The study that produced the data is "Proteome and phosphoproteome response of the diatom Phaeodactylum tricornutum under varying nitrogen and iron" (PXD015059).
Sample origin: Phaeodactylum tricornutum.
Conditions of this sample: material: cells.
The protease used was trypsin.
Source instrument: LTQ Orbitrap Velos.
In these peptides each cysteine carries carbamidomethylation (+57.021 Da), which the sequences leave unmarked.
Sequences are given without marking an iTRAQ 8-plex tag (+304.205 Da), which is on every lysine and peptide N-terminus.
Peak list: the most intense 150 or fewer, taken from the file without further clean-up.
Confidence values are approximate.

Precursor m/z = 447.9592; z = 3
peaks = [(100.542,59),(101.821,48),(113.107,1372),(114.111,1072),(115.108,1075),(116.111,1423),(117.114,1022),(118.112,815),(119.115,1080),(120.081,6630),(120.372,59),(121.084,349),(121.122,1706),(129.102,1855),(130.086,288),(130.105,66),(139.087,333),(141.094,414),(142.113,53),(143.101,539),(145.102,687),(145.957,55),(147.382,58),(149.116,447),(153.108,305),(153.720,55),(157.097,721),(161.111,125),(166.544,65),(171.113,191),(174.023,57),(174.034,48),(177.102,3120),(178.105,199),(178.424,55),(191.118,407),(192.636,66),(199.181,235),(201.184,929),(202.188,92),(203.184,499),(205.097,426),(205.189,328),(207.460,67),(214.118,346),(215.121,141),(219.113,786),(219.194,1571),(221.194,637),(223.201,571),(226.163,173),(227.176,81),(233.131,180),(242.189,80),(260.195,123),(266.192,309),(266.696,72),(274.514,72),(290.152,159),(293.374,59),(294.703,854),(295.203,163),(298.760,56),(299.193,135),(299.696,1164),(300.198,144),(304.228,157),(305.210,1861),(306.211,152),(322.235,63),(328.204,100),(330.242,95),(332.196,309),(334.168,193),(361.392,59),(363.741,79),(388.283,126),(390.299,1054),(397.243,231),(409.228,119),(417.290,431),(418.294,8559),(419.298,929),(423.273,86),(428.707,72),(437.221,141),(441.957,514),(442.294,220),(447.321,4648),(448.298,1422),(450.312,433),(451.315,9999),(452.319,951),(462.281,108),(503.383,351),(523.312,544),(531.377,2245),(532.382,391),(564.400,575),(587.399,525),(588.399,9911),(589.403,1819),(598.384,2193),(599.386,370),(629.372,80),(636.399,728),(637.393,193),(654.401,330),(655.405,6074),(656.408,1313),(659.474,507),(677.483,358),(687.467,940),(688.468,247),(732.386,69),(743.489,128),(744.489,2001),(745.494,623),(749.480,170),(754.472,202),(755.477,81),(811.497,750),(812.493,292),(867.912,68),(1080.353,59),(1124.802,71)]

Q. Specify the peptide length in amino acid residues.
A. It has 7 residues.

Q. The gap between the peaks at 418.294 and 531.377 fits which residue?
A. A residue mass of 113.084, that of leucine or isoleucine (L/I), matches the observed gap of 113.083.

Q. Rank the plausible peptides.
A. LIGVGFK
Posterior probability: 0.99
Other contenders: n/a

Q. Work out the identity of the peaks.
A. 451.315 -> y1; 588.399 -> b3; 418.294 -> b1; 655.405 -> y3; 177.102 -> internal GF-CO; 531.377 -> b2; 598.384 -> y2; 744.489 -> b5; 305.210 -> intact tag; 129.102 -> internal GV-CO; 589.403 -> b3 M+1; 121.122 -> tag reporter; 116.111 -> tag reporter; 113.107 -> tag reporter; 656.408 -> y3 M+1; 299.696 -> y2++; 119.115 -> tag reporter; 115.108 -> tag reporter; 114.111 -> tag reporter; 390.299 -> a1; 117.114 -> tag reporter; 452.319 -> y1 M+1; 687.467 -> b4; 419.298 -> b1 M+1; 118.112 -> tag reporter; 811.497 -> y5; 157.097 -> internal GV; 745.494 -> b5 M+1; 441.957 -> precursor-H2O+++; 659.474 -> a4; 205.097 -> internal GF; 532.382 -> b2 M+1; 599.386 -> y2 M+1; 503.383 -> a2; 214.118 -> internal GVG; 812.493 -> y5 M+1; 688.468 -> b4 M+1; 442.294 -> precursor-H2O+++ M+1; 754.472 -> y4; 178.105 -> internal GF-CO M+1; 637.393 -> y3-H2O; 171.113 -> internal IG; 226.163 -> y1++; 306.211 -> intact tag M+1; 300.198 -> y2++ M+1; 328.204 -> y3++; 755.477 -> y4 M+1; 130.105 -> internal GV-CO M+1

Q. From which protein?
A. Mitochondrial carrier (PTTT1_LOCUS53234, A0A8J9X8P5), residues 96 to 102.

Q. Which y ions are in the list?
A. y1, y2, y3, y4 and y5.